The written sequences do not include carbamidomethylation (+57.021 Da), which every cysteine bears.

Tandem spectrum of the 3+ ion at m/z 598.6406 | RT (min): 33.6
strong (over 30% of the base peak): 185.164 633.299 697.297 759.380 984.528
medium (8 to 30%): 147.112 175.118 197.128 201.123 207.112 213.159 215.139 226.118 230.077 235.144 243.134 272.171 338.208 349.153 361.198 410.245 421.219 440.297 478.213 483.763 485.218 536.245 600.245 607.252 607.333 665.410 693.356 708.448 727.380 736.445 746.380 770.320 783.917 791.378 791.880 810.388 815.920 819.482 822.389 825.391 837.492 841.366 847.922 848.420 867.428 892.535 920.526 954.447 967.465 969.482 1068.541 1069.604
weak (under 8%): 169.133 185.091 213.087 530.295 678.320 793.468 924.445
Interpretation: VLARPQATM[Oxidation]LPDM[Oxidation]YR
Conf.: confident, 99%
Elemental formula: C77H128N22O23S2; Calculated mass: 1792.8964 Da; Mass error: +2.0 ppm; Share of listed intensity explained: 59%; Backbone bonds with an ion: 11 of 14; Order not fixed by the main ion series: A3-R4, P5-Q6, M13-Y14
Explained peaks: 175.118 (y1); 485.218 (y3); 600.245 (y4); 697.297 (y5); 349.153 (y5 2+); 810.388 (y6); 791.378 (y13 2+); 847.922 (y14 2+); 213.159 (b2); 440.297 (b4); 665.410 (b6); 736.445 (b7); 837.492 (b8); 984.528 (b9); 421.219 (y3-CH4SO); 536.245 (y4-CH4SO); 633.299 (y5-CH4SO); 746.380 (y6-CH4SO); 759.380 (y13-CH4SO 2+); 815.920 (y14-CH4SO 2+); 819.482 (b8-H2O); 410.245 (b8-H2O 2+); 920.526 (b9-CH4SO); 483.763 (b9-H2O 2+); 185.164 (a2); 708.448 (a7); 791.880 (y13 2+ isotope)

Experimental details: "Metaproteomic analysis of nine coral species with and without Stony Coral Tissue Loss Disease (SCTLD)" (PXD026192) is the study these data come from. Protease: trypsin. Acquisition was done on Orbitrap Fusion Lumos.